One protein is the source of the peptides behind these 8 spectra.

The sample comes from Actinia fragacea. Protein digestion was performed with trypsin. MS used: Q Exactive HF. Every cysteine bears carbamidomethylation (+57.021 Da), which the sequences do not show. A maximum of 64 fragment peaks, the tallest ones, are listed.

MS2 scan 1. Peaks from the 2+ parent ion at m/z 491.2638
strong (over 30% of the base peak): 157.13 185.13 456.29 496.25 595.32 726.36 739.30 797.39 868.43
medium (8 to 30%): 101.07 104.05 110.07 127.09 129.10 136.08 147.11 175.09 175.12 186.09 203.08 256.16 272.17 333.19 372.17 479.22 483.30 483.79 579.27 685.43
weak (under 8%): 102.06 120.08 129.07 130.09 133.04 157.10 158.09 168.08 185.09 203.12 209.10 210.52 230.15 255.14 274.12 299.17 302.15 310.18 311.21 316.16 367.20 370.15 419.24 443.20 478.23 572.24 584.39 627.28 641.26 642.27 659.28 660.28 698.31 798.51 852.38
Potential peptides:
* IAAMVYGTR [99%]
Peak identities:
| m/z | ion |
|---|---|
| 104.05 | imm. M |
| 136.08 | imm. Y |
| 157.13 | a2 |
| 158.09 | y1-NH3 |
| 175.09 | internal-AM-CO |
| 175.12 | y1 |
| 185.13 | b2 |
| 203.08 | internal-AM |
| 256.16 | b3 |
| 274.12 | internal-AAM |
| 302.15 | internal-AMV |
| 316.16 | y3-NH3 |
| 333.19 | y3 |
| 479.22 | y4-NH3 |
| 496.25 | y4 |
| 595.32 | y5 |
| 726.36 | y6 |
| 797.39 | y7 |
| 868.43 | y8 |
Likely also present: AYHAESIAMEGYK/3 at m/z 490.56, with y1 147.11, y2 310.18, y3 367.20, b3 372.17, b4 443.20, b5 572.24, y5 627.28, b6 659.28, y6 698.31

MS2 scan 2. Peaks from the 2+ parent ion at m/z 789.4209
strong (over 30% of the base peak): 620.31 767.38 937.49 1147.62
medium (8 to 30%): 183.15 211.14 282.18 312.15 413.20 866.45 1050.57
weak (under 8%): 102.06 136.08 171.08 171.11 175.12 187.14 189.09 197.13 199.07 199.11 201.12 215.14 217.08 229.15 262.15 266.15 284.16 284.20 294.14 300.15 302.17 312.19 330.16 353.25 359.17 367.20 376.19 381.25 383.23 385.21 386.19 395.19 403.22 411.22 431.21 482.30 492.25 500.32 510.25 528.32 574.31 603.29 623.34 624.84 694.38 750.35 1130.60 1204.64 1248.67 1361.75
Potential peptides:
* ESLTPLAVFPFNSR [99%]
Peak identities:
| m/z | ion |
|---|---|
| 102.06 | a1 |
| 171.11 | internal-AV |
| 175.12 | y1 |
| 183.15 | internal-PL-CO |
| 187.14 | internal-LT-CO |
| 189.09 | a2 |
| 197.13 | internal-LT-H2O |
| 199.07 | b2-H2O |
| 199.11 | internal-TP |
| 201.12 | internal-SL |
| 211.14 | internal-PL |
| 215.14 | internal-LT |
| 217.08 | b2 |
| 262.15 | y2 |
| 282.18 | internal-PLA |
| 284.20 | internal-LAV |
| 302.17 | a3 |
| 312.15 | b3-H2O |
| 312.19 | internal-LTP |
| 330.16 | b3 |
| 359.17 | y3-NH3 |
| 376.19 | y3 |
| 381.25 | internal-PLAV |
| 383.23 | internal-TPLA |
| 403.22 | a4 |
| 413.20 | b4-H2O |
| 431.21 | b4 |
| 510.25 | b5-H2O |
| 528.32 | internal-PLAVF |
| 574.31 | y10 2+ |
| 603.29 | y5-NH3 |
| 620.31 | y5 |
| 623.34 | b6-H2O |
| 624.84 | y11 2+ |
| 694.38 | b7-H2O |
| 750.35 | y6-NH3 |
| 767.38 | y6 |
| 866.45 | y7 |
| 937.49 | y8 |
| 1050.57 | y9 |
| 1130.60 | y10-NH3 |
| 1147.62 | y10 |
| 1248.67 | y11 |
| 1361.75 | y12 |

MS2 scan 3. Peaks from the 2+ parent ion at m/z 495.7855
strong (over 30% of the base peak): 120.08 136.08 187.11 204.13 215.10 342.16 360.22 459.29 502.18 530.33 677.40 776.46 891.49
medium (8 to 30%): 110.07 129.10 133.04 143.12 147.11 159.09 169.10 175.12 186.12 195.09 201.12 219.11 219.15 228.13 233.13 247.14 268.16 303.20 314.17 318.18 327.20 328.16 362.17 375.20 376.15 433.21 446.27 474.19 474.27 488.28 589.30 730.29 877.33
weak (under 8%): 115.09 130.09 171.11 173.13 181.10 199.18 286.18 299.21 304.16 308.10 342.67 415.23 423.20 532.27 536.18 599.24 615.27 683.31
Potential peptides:
* VDVFAVGVGK [99%]
Peak identities:
| m/z | ion |
|---|---|
| 120.08 | imm. F |
| 129.10 | y1-H2O |
| 130.09 | y1-NH3 |
| 143.12 | internal-AV-CO |
| 147.11 | y1 |
| 171.11 | internal-AV |
| 186.12 | y2-H2O |
| 187.11 | a2 |
| 204.13 | y2 |
| 215.10 | b2 |
| 219.11 | internal-FA |
| 219.15 | internal-VF-CO |
| 228.13 | internal-AVG |
| 247.14 | internal-VF |
| 286.18 | a3 |
| 303.20 | y3 |
| 314.17 | b3 |
| 318.18 | internal-VFA |
| 327.20 | internal-AVGV |
| 360.22 | y4 |
| 362.17 | internal-DVF |
| 375.20 | internal-FAVG |
| 433.21 | internal-DVFA |
| 459.29 | y5 |
| 530.33 | y6 |
| 532.27 | b5 |
| 677.40 | y7 |
| 776.46 | y8 |
| 891.49 | y9 |

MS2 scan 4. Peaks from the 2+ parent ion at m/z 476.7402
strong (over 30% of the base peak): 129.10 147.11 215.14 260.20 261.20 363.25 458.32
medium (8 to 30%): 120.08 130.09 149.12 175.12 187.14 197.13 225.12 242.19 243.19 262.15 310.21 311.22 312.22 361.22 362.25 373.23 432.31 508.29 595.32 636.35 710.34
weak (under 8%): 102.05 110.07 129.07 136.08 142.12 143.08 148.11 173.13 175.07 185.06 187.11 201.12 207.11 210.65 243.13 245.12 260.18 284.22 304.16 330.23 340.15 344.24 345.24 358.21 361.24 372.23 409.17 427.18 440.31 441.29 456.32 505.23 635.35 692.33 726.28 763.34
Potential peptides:
* ELDSFVSR [99%]
Peak identities:
| m/z | ion |
|---|---|
| 102.05 | a1 |
| 120.08 | imm. F |
| 175.12 | y1 |
| 215.14 | a2 |
| 225.12 | b2-H2O |
| 243.13 | b2 |
| 245.12 | y2-NH3 |
| 262.15 | y2 |
| 340.15 | b3-H2O |
| 361.22 | y3 |
| 427.18 | b4-H2O |
| 508.29 | y4 |
| 595.32 | y5 |
| 692.33 | y6-H2O |
| 710.34 | y6 |

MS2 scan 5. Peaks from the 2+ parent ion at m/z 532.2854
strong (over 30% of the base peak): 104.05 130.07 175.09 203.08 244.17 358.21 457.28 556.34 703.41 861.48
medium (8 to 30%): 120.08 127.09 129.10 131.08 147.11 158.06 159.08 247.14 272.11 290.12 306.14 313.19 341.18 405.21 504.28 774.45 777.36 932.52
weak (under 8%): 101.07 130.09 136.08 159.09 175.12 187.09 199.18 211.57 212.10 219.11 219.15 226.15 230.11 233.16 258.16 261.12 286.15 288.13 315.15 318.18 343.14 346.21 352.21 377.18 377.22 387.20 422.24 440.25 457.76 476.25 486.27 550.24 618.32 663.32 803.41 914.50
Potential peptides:
* MASAFVVNPK [99%]
Peak identities:
| m/z | ion |
|---|---|
| 104.05 | imm. M |
| 120.08 | imm. F |
| 129.10 | y1-H2O |
| 130.09 | y1-NH3 |
| 131.08 | internal-AS-CO |
| 147.11 | y1 |
| 159.08 | internal-AS |
| 175.09 | a2 |
| 203.08 | b2 |
| 212.10 | internal-NP |
| 219.11 | internal-AF |
| 219.15 | internal-FV-CO |
| 226.15 | y2-H2O |
| 230.11 | internal-ASA |
| 244.17 | y2 |
| 247.14 | internal-FV |
| 272.11 | b3-H2O |
| 288.13 | internal-SAF-H2O |
| 290.12 | b3 |
| 306.14 | internal-SAF |
| 313.19 | internal-VVN |
| 318.18 | internal-AFV |
| 341.18 | y3-NH3 |
| 343.14 | b4-H2O |
| 346.21 | internal-FVV |
| 352.21 | y6 2+ |
| 358.21 | y3 |
| 377.18 | internal-ASAF |
| 405.21 | internal-SAFV |
| 422.24 | y8-H2O 2+ |
| 440.25 | y4-NH3 |
| 457.28 | y4 |
| 457.76 | y9-H2O 2+ |
| 556.34 | y5 |
| 703.41 | y6 |
| 774.45 | y7 |
| 861.48 | y8 |
| 914.50 | y9-H2O |
| 932.52 | y9 |

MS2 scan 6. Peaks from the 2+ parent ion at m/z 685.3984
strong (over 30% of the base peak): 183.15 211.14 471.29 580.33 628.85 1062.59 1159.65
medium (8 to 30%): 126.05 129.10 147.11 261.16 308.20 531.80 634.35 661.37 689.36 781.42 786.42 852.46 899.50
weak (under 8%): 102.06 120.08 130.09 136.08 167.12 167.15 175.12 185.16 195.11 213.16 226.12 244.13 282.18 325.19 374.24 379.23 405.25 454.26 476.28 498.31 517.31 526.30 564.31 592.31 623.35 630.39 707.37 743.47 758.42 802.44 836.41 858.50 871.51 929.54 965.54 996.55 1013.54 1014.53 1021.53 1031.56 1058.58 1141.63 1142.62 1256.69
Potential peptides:
* LPPPLAFYPLNK [99%]
Peak identities:
| m/z | ion |
|---|---|
| 120.08 | imm. F |
| 129.10 | y1-H2O |
| 130.09 | y1-NH3 |
| 136.08 | imm. Y |
| 147.11 | y1 |
| 167.12 | internal-PP-CO |
| 183.15 | a2 |
| 195.11 | internal-PP |
| 211.14 | b2 |
| 244.13 | y2-NH3 |
| 261.16 | y2 |
| 282.18 | internal-PLA |
| 308.20 | b3 |
| 325.19 | internal-PLN |
| 374.24 | y3 |
| 379.23 | internal-PPLA |
| 405.25 | b4 |
| 454.26 | y4-NH3 |
| 471.29 | y4 |
| 476.28 | internal-PPPLA |
| 526.30 | internal-PPLAF |
| 531.80 | y9 2+ |
| 580.33 | y10 2+ |
| 592.31 | internal-PLAFY |
| 623.35 | internal-PPPLAF |
| 628.85 | y11 2+ |
| 634.35 | y5 |
| 689.36 | internal-PPLAFY |
| 781.42 | y6 |
| 852.46 | y7 |
| 871.51 | a8 |
| 899.50 | b8 |
| 965.54 | y8 |
| 996.55 | b9 |
| 1062.59 | y9 |
| 1142.62 | y10-NH3 |
| 1159.65 | y10 |
| 1256.69 | y11 |

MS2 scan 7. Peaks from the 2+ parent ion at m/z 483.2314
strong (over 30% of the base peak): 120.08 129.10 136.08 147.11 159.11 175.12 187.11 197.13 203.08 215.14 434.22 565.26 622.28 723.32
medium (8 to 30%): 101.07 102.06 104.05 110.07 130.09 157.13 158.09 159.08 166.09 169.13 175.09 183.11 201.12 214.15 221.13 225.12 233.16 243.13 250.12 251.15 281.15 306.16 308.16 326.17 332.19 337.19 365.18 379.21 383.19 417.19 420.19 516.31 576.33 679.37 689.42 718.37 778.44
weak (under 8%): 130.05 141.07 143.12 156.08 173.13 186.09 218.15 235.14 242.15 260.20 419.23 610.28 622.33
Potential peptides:
* ELTGMQMR [99%]
Peak identities:
| m/z | ion |
|---|---|
| 101.07 | imm. Q |
| 102.06 | a1 |
| 104.05 | imm. M |
| 158.09 | y1-NH3 |
| 175.12 | y1 |
| 215.14 | a2 |
| 225.12 | b2-H2O |
| 243.13 | b2 |
| 306.16 | y2 |
| 326.17 | b3-H2O |
| 383.19 | b4-H2O |
| 417.19 | y3-NH3 |
| 434.22 | y3 |
| 565.26 | y4 |
| 622.28 | y5 |
| 723.32 | y6 |

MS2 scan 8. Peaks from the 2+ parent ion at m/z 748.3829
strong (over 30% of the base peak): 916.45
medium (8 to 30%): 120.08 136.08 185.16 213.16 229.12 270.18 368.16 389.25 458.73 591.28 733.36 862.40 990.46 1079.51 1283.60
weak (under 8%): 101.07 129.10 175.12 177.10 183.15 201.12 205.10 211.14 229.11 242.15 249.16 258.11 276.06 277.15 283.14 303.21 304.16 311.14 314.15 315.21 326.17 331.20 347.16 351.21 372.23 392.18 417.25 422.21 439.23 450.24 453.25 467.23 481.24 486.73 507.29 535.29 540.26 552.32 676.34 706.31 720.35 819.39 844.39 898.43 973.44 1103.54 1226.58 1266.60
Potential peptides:
* LVGFYPLDSNTGGR [99%]
Peak identities:
| m/z | ion |
|---|---|
| 120.08 | imm. F |
| 136.08 | imm. Y |
| 175.12 | y1 |
| 177.10 | internal-GF-CO |
| 183.15 | internal-PL-CO |
| 185.16 | a2 |
| 201.12 | internal-LD-CO |
| 205.10 | internal-GF |
| 211.14 | internal-PL |
| 213.16 | b2 |
| 229.12 | internal-LD |
| 270.18 | b3 |
| 283.14 | internal-FY-CO |
| 304.16 | internal-VGF |
| 311.14 | internal-FY |
| 326.17 | internal-PLD |
| 368.16 | internal-GFY |
| 389.25 | a4 |
| 417.25 | b4 |
| 458.73 | y9 2+ |
| 467.23 | internal-VGFY |
| 540.26 | y10 2+ |
| 591.28 | y6 |
| 706.31 | y7 |
| 819.39 | y8 |
| 898.43 | y9-H2O |
| 916.45 | y9 |
| 1079.51 | y10 |
| 1226.58 | y11 |
| 1283.60 | y12 |

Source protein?
Uncharacterized protein LOC116289639 (LOC116289639, A0A6P8HA47, Actinia tenebrosa).